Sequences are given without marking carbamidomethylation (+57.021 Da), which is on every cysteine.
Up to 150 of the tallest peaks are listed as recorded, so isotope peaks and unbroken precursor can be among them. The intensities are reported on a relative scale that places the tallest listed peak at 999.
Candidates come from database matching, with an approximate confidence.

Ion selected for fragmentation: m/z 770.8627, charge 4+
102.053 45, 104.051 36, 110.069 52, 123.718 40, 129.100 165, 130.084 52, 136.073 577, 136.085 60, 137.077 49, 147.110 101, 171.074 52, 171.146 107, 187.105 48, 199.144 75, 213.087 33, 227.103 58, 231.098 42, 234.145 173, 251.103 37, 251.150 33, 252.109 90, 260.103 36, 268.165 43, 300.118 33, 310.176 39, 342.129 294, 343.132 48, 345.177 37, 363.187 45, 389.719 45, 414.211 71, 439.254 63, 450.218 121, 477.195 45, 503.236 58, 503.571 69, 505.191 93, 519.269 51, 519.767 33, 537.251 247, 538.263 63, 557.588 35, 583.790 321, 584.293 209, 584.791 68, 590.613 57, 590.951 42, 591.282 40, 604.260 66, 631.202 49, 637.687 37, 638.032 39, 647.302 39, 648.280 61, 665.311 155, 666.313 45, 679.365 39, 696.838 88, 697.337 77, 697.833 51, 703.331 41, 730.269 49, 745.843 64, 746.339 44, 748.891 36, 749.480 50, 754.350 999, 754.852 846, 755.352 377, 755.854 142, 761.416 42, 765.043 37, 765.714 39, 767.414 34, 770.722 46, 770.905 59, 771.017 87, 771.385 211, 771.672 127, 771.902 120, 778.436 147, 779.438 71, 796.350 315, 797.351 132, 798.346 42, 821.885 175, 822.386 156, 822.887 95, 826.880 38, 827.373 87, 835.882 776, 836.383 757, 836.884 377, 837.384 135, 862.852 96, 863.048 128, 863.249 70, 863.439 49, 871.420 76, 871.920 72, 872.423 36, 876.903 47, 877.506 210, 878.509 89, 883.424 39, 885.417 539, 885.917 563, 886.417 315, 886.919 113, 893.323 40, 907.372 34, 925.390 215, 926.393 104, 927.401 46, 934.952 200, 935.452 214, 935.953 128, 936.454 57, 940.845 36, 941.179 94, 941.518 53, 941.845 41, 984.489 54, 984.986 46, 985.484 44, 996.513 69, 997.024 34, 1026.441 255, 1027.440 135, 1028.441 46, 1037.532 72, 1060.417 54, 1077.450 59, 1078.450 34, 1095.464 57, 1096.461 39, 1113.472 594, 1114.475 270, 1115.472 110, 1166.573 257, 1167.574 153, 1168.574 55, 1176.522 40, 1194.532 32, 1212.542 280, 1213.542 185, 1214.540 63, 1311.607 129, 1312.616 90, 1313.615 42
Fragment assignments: y1 +K 147.110; y2 +S 234.145; y3 +E 363.187; y4 +S 450.218; y5 +S 537.251; y6 +Q 665.311; y7 +M 796.350; y8 +E 925.390; y9 +T 1026.441; y10 +S 1113.472; y11 +V 1212.542; y12 +V 1311.607; b2 +NH 252.109; b6 679.365; b7 +V 778.436; b7²⁺ 389.719; b8 +V 877.506; b8²⁺ 439.254; b9 +C 1037.532; b9²⁺ 519.269; b10 +E 1166.573; b10²⁺ 583.790; b12²⁺ +PE 696.838; b13²⁺ +D 754.350; b13³⁺ 503.236; b14²⁺ +Y 835.882; b14³⁺ 557.588; b15²⁺ +V 885.417; b15³⁺ 590.613; b16²⁺ +V 934.952; b17²⁺ +V 984.489; y1-NH3 130.084; y3-H2O 345.177; y6-H2O 647.302; y6-NH3 648.280; y10-H2O 1095.464; y11-H2O 1194.532; b13-NH3²⁺ 745.843; b14-H2O²⁺ 826.880; b14-NH3²⁺ 827.373; b15-NH3²⁺ 876.903; VV internal 199.144; TE-H2O internal 213.087; EP internal 227.103; TE internal 231.098; PED internal 342.129; PEDY internal 505.191; PEDYV internal 604.260; PEDYVV internal 703.331; imm. M 104.051; imm. H 110.069; imm. Y 136.073; imm. Y iso1 137.077; PED internal iso1 343.132; b13³⁺ iso1 503.571; b9²⁺ iso1 519.767; b10²⁺ iso1 584.293; b10²⁺ iso2 584.791; b15³⁺ iso1 590.951; b15³⁺ iso2 591.282; y6 iso1 666.313; b12²⁺ iso1 697.337; b12²⁺ iso2 697.833; b13-NH3²⁺ iso1 746.339; b13²⁺ iso1 754.852; b13²⁺ iso2 755.352; b13²⁺ iso3 755.854; b7 iso1 779.438; y7 iso1 797.351; b14²⁺ iso1 836.383; b14²⁺ iso2 836.884; b14²⁺ iso3 837.384; b8 iso1 878.509; b15²⁺ iso1 885.917; b15²⁺ iso2 886.417; b15²⁺ iso3 886.919; y8 iso1 926.393; y8 iso2 927.401; b16²⁺ iso1 935.452; b16²⁺ iso2 935.953; b16²⁺ iso3 936.454; b17²⁺ iso1 984.986; b17²⁺ iso2 985.484; y9 iso1 1027.440; y9 iso2 1028.441; y10-H2O iso1 1096.461; y10 iso1 1114.475; y10 iso2 1115.472; b10 iso1 1167.574; b10 iso2 1168.574; y11 iso1 1213.542; y11 iso2 1214.540; y12 iso1 1312.616; y12 iso2 1313.615
Likeliest peptide: NHARVTVVCEPEDYVVVSTEMQSSESK
Confidence in the match: secure
Mods: only the fixed ones; Elemental formula: C128H206N36O48S2; Calculated monoisotopic mass: 3079.4227 Da; Precursor mass error: -0.3 ppm; Intensity explained: 81%; Backbone bonds with an ion: 21 of 26; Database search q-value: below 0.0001; Protein: Bifunctional purine biosynthesis protein ATIC (ATIC, P31939); Protein positions: 138-164; Observed mass: 3079.422 Da; Order not shown by the fragments: N1-H2, A3-T6, P11-E12

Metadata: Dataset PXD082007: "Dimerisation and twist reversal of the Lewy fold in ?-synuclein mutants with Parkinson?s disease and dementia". The sample was sourced from Homo sapiens. Protease used: trypsin. Ion dissociation was performed by HCD.